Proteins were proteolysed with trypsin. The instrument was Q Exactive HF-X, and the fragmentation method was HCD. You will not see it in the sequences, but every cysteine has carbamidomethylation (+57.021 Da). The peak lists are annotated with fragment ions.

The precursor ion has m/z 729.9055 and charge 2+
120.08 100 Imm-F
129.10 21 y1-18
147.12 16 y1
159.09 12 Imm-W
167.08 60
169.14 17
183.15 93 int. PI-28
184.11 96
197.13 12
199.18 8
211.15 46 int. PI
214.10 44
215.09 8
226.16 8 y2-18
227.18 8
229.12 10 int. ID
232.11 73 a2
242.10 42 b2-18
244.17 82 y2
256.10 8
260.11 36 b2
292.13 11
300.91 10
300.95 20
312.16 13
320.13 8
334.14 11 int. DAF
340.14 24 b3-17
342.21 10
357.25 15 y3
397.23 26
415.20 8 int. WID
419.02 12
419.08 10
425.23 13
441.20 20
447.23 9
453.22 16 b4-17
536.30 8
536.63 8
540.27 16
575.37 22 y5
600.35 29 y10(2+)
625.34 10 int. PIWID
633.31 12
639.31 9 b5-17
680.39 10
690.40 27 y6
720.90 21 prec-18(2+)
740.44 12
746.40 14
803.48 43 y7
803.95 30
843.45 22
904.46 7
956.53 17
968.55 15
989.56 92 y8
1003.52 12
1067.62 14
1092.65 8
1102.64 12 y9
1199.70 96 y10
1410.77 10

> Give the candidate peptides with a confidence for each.
QMPIWIDAFLPK [very high]

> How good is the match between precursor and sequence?
A theoretical m/z of 729.8943 puts the error at +15.3 ppm.

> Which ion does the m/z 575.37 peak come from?
The identity of the m/z 575.37 peak is y5: the last 5 residues (AFLPK), charge 1+.

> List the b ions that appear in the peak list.
b2.